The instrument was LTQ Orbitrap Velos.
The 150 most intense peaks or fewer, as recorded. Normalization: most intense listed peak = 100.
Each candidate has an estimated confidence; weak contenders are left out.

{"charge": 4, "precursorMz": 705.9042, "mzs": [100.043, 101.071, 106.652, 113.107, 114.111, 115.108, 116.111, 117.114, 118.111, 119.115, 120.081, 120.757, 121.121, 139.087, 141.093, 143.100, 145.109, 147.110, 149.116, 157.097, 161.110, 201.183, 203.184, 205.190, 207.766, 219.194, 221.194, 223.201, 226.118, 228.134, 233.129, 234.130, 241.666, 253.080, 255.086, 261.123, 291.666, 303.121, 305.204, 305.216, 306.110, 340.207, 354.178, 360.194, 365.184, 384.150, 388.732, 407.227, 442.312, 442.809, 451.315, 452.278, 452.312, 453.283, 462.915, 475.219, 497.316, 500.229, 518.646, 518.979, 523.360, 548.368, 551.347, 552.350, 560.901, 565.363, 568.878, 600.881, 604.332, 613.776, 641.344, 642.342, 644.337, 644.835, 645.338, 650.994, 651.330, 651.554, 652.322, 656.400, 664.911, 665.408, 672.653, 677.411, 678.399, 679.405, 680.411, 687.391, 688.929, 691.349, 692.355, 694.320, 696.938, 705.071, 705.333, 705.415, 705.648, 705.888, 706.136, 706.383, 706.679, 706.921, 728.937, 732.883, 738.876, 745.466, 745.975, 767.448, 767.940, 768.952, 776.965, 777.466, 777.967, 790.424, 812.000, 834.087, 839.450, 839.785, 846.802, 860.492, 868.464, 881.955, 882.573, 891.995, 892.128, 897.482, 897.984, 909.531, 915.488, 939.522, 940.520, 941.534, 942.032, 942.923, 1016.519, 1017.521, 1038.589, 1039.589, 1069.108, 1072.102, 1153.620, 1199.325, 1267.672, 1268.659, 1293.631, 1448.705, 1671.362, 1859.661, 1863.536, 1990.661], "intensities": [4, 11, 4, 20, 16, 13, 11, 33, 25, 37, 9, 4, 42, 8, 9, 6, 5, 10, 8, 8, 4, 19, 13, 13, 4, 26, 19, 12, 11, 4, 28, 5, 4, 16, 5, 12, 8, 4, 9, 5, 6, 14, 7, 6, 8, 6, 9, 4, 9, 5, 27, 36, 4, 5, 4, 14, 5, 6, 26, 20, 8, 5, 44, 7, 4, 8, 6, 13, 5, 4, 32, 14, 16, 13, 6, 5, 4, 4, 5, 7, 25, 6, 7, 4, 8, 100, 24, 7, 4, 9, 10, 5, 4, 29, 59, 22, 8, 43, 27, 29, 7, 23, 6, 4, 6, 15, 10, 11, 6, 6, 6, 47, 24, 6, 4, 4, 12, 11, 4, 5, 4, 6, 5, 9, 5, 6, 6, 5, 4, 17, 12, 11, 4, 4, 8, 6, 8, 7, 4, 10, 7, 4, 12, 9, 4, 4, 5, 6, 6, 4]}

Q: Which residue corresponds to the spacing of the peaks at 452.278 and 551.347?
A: A difference of 99.069 is observed; it matches valine (V), residue mass 99.068.

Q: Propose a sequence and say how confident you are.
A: (+304.21)-FVQPYVDNPQQAM(+15.99)VK(+304.21)K(+304.21)
Assignment confidence: 99%

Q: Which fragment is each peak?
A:
* 101.071 = imm Q
* 113.107 = reporter ion
* 114.111 = reporter ion
* 115.108 = reporter ion
* 116.111 = reporter ion
* 117.114 = reporter ion
* 118.111 = reporter ion
* 119.115 = reporter ion
* 121.121 = reporter ion
* 305.216 = intact tag
* 354.178 = internal PQQ
* 360.194 = internal PYV
* 442.312 = y2++
* 442.809 = y2++ 13C
* 451.315 = y1+
* 452.278 = b1+
* 452.312 = y1+ 13C
* 453.283 = b1+ 13C
* 475.219 = internal PYVD
* 518.646 = y8+++
* 518.979 = y8+++ 13C
* 551.347 = b2+
* 552.350 = b2+ 13C
* 565.363 = y4++
* 568.878 = y5-CH4SO++
* 600.881 = y5++
* 656.400 = y6-NH3++
* 664.911 = y6++
* 665.408 = y6++ 13C
* 679.405 = b3+
* 680.411 = b3+ 13C
* 696.938 = y7-CH4SO++
* 705.888 = precursor++++
* 706.136 = precursor++++ 13C
* 706.383 = precursor++++ 13C2
* 728.937 = y7++
* 745.466 = y8-CH4SO++
* 745.975 = y8-CH4SO++ 13C
* 777.466 = y8++
* 777.967 = y8++ 13C
* 891.995 = y10++
* 939.522 = b5+
* 940.520 = b5+ 13C
* 941.534 = b5+ 13C2
* 1038.589 = b6+
* 1039.589 = b6+ 13C
* 1153.620 = b7+

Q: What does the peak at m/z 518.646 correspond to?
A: m/z 518.646 is y8+++: the last 8 residues (PQQAMVKK), charge 3+.

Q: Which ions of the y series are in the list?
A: y1, y2, y4, y5, y6, y7, y8 and y10.

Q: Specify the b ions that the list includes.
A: b1, b2, b3, b5, b6 and b7.

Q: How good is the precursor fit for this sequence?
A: The calculated m/z equals 705.9016; accordingly, the error equals +3.7 ppm.